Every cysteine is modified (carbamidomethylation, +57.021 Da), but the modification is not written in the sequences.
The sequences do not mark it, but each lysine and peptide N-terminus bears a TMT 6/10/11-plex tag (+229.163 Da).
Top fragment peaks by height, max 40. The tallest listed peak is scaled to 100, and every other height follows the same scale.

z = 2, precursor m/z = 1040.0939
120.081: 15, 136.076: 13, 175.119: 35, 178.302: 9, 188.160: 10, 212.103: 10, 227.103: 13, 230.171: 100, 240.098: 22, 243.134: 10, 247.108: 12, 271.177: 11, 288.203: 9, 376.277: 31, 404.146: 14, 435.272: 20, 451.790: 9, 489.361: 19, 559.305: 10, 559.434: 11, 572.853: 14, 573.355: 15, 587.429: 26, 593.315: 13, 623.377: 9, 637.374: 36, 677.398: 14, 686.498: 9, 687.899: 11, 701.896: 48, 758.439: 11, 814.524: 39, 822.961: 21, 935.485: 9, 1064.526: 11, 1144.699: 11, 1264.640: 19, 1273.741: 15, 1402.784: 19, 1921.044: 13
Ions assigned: 175.119 [y1], 288.203 [y2], 435.272 [y3], 677.398 [y5], 935.485 [y7], 1064.526 [y8], 1264.640 [y10], 587.429 [b1], 686.498 [b2], 1144.699 [b6], 572.853 [b6++], 1273.741 [b7], 637.374 [b7++], 1402.784 [b8], 701.896 [b8++], 758.439 [b9++], 822.961 [b10++], 271.177 [y2-NH3], 559.434 [a1], 243.134 [internal LE], 120.081 [imm(F)], 230.171 [cleaved tag], 573.355 [b6++ isotope]
Top hit: KVESLEEEIQ(+0.98)FLR (high, 99%)
Modifications: deamidation on Q10; Chemical formula: C88[13C]8H157N19[15N]2O29; Error: +3.2 ppm; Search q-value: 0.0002; Source protein: Glial fibrillary acidic protein (Gfap, P03995); Position in protein: 186-198; Taxon: Mus musculus; Measured neutral mass: 2078.173 Da; Residues whose order the peaks leave open: S4-L5

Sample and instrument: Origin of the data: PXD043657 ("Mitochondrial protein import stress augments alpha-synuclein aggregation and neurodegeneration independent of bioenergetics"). Sample source (organism): Mus musculus. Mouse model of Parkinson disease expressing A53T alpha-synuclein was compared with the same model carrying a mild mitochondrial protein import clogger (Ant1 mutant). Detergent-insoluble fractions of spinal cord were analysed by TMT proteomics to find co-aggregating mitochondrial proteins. The sample: material: spinal cord, Triton X-100 insoluble fraction; extract: 0.5% Triton X-100 insoluble fraction. The peptides result from digestion with trypsin. Run on Orbitrap Fusion Lumos.